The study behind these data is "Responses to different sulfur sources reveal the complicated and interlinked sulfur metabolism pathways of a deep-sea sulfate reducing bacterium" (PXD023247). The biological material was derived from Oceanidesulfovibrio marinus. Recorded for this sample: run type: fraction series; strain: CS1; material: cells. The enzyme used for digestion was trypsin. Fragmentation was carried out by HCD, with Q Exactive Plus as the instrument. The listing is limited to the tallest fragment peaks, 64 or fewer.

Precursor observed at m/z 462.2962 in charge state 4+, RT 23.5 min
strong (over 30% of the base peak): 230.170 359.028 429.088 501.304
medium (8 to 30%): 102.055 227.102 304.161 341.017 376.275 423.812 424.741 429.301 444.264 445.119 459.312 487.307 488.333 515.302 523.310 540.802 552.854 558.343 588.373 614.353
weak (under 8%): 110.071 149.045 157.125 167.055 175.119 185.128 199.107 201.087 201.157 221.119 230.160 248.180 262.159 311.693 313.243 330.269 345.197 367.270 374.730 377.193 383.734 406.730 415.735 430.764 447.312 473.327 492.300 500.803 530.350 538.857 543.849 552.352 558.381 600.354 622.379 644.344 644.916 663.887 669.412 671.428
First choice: K(+229.16)AELAEEIK(+229.16)K(+229.16) 98%
Mods: a TMT 6/10/11-plex tag on K1, a TMT 6/10/11-plex tag on K9 and a TMT 6/10/11-plex tag on K10 | Formula: C75[13C]12H151N16[15N]3O23 | Calculated monoisotopic mass: 1845.1544 Da | Precursor mass error: +0.7 ppm | From protein: inorganic diphosphatase (DQK91_20870, A0A6M4XCM7) | Organism: Oceanidesulfovibrio marinus
Marked peaks: 230.170 -> cleaved tag; 558.343 -> b3; 552.854 -> y5(2+); 376.275 -> y1; 588.373 -> y6(2+); 488.333 -> y4(2+); 429.301 -> b2; 423.812 -> y3(2+); 102.055 -> imm E; 367.270 -> y2(2+); 330.269 -> a1; 644.916 -> y7(2+); 671.428 -> b4; 543.849 -> y5-H2O(2+); 530.350 -> a3